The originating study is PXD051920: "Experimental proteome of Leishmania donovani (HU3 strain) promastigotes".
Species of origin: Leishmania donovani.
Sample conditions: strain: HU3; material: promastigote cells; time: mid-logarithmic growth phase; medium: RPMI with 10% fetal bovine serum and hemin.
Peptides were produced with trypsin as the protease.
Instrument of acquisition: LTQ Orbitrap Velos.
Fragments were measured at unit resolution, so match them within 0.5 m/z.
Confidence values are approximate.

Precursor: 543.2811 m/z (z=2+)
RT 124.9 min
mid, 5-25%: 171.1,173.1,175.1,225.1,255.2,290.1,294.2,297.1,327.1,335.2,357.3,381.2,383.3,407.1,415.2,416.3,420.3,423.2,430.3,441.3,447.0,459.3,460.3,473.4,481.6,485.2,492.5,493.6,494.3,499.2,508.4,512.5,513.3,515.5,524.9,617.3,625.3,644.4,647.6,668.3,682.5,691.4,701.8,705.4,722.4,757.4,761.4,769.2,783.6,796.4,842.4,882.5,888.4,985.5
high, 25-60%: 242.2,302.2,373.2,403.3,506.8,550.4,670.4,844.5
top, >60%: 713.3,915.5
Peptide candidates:
  AVAMYFIDR, 0.99
Modified residues: none; Chemical formula: C50H76N12O13S; Monoisotopic mass: 1084.5376 Da; Precursor error: +9.3 ppm; Matched intensity: 38%; Bond coverage: 7 of 8; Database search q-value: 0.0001; Observed mass: 1084.548 Da; Order taken from the database: A1-V2
Ions assigned: y1 = 175.1; y2 = 290.1; y3 = 403.3; y4 = 550.4; y5 = 713.3; y5^2 = 357.3; y6 = 844.5; y7 = 915.5; b2 = 171.1; b3 = 242.2; b4 = 373.2; b7 = 796.4